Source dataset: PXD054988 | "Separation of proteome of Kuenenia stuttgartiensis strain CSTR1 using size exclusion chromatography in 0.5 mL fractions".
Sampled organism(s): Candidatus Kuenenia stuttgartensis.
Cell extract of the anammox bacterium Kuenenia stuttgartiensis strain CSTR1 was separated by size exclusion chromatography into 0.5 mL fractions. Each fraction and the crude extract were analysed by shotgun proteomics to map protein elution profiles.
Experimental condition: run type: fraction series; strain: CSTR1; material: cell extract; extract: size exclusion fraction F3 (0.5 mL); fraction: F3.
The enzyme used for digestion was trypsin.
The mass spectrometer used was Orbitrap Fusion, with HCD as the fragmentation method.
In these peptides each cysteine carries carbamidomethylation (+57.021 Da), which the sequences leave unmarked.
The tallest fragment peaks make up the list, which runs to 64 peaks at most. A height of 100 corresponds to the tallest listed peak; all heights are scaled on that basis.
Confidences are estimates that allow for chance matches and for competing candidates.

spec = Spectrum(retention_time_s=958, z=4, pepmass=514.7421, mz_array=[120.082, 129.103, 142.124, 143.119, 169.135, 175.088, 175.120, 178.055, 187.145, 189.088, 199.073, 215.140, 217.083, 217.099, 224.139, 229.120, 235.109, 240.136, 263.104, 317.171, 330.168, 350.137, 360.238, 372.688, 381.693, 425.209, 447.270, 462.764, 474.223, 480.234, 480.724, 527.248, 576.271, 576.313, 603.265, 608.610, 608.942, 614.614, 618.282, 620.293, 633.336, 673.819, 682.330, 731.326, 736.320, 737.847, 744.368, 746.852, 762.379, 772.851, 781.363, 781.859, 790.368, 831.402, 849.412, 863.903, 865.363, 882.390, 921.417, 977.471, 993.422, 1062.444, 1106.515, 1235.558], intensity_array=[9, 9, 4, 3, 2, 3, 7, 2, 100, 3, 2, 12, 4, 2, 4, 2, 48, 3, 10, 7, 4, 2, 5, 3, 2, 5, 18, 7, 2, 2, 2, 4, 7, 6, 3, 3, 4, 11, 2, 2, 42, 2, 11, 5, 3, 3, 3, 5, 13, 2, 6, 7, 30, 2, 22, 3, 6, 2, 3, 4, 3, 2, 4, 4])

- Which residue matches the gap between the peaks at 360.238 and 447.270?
  The observed gap, 87.032, agrees with the residue mass of serine (S), 87.032.

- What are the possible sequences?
  TIDFSEKEEQSEGESGKR (very high)

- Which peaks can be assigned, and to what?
  187.145 -> a2 | 235.109 -> int. FS | 633.336 -> y6 | 790.368 -> y14++ | 849.412 -> y8 | 447.270 -> y4 | 762.379 -> y7 | 215.140 -> b2 | 614.614 -> y16+++ | 682.330 -> y12++ | 263.104 -> int. DF | 120.082 -> immonium F | 317.171 -> y6++ | 175.120 -> y1 | 781.859 -> y14-NH3++ | 576.271 -> y15+++ | 781.363 -> y14-H2O++ | 576.313 -> y5 | 746.852 -> y13++ | 425.209 -> y8++ | 360.238 -> y3 | 1106.515 -> y10 | 527.248 -> y14+++ | 1235.558 -> y11 | 224.139 -> y4++ | 330.168 -> b3 | 977.471 -> y9 | 217.083 -> int. SE | 863.903 -> y15++ | 921.417 -> y16++ | 372.688 -> y7-H2O++ | 737.847 -> y13-H2O++ | 189.088 -> int. SE-CO | 744.368 -> y7-H2O | 474.223 -> int. SEKE | 831.402 -> y8-H2O | 618.282 -> y11++ | 480.234 -> y9-H2O++ | 217.099 -> int. FS-H2O | 673.819 -> y12-NH3++ | 350.137 -> int. DFS | 229.120 -> int. ID | 480.724 -> y9-NH3++ | 199.073 -> int. SE-H2O | 381.693 -> y7++

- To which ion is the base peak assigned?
  The peak at m/z 187.145 comes from a2, that is, the first 2 residues (TI), charge 1+, minus CO.

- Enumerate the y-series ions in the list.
  y1, y3, y4, y5, y6, y7, y8, y9, y10, y11, y12, y13, y14, y15 and y16.

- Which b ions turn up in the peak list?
  b2 and b3.

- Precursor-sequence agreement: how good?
  The calculated m/z equals 514.7421; accordingly, the error equals 0.0 ppm.